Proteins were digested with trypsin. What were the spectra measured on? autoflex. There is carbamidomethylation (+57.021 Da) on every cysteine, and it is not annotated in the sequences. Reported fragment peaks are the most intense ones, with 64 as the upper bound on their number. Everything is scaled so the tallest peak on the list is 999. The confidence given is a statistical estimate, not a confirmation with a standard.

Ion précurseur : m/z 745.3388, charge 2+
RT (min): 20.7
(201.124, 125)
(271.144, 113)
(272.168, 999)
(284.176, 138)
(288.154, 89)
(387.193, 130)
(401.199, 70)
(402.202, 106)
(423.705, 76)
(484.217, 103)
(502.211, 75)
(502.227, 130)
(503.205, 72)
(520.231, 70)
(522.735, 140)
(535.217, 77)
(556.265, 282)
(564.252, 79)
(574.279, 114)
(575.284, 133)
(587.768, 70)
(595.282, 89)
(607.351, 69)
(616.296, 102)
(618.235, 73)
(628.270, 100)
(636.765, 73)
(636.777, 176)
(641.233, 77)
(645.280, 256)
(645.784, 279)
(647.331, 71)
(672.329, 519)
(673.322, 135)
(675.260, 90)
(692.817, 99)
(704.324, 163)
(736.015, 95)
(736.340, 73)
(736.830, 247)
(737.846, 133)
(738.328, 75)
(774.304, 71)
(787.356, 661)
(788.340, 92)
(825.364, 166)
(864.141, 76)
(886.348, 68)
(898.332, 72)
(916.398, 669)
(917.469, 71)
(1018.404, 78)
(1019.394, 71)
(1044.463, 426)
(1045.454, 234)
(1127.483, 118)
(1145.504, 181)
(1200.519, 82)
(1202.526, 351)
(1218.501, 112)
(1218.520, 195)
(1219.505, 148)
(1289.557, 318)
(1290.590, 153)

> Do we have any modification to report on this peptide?
No.

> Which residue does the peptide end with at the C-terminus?
R, arginine.

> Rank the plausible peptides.
* SLSGTQEDGLDDPR (confident, 99%)

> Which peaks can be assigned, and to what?
b2+ = 201.124 | y2+ = 272.168 | b3+ = 288.154 | y3+ = 387.193 | y4-H2O+ = 484.217 | y4+ = 502.227 | y9++ = 522.735 | b6-H2O+ = 556.265 | y10-H2O++ = 564.252 | b6+ = 574.279 | y12-NH3++ = 636.765 | y12++ = 645.280 | y12++ M+1 = 645.784 | y6+ = 672.329 | y13-H2O++ = 692.817 | parent-H2O++ = 736.340 | parent-NH3++ = 736.830 | y7+ = 787.356 | y8+ = 916.398 | y9+ = 1044.463 | y10-H2O+ = 1127.483 | y10+ = 1145.504 | b12-H2O+ = 1200.519 | y11+ = 1202.526 | b12+ = 1218.520 | y12+ = 1289.557

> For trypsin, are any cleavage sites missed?
None.

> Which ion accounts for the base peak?
m/z 272.168 is assigned as y2+, that is, the last 2 residues (PR), charge 1+.

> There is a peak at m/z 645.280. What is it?
The signal at m/z 645.280 corresponds to y12++, namely the last 12 residues (SGTQEDGLDDPR), charge 2+.

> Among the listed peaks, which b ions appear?
b2, b3, b6 and b12.